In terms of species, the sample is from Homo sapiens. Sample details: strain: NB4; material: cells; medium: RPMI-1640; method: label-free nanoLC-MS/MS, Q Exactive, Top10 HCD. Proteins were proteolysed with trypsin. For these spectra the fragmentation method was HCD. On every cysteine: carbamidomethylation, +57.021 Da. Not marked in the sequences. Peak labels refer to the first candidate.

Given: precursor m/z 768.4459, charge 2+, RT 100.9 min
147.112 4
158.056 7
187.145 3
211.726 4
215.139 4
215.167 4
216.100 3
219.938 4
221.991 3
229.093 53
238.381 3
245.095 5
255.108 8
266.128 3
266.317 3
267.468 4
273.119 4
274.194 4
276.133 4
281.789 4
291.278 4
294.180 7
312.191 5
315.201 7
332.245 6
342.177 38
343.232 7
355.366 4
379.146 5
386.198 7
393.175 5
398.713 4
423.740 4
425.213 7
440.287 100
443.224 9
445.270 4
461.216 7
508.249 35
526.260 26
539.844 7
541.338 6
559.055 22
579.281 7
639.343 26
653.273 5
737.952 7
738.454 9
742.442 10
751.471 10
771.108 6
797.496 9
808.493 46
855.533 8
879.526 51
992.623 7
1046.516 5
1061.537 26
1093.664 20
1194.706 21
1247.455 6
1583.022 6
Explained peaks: 147.11 (y(1)+) | 343.23 (y(3)+) | 440.29 (y(4)+) | 541.34 (y(5)+) | 751.47 (y(7)+) | 808.49 (y(8)+) | 879.53 (y(9)+) | 992.62 (y(10)+) | 1093.66 (y(11)+) | 1194.71 (y(12)+) | 158.06 (b(1)+) | 229.09 (b(2)+) | 342.18 (b(3)+) | 443.22 (b(4)+) | 425.21 (b(4)-H2O+) | 526.26 (b(5)-H2O+) | 639.34 (b(6)-H2O+) | 187.15 (internal-LT-CO) | 215.14 (internal-LT) | 294.18 (internal-PPV) | 312.19 (internal-PLT)
Hits:
1. [+43.0058]-NALTTLAGPLTPPVK [high, 99%]
Mods: carbamylation on the N-terminus | Error: +3.5 ppm | Matched intensity: 62% | Bond coverage: 12 of 14 | Protein: Negative elongation factor A (NELFA, Q9H3P2) | Organism: Homo sapiens | Neutral mass: 1534.877 Da | Residues whose order the peaks leave open: P9-L10, P13-V14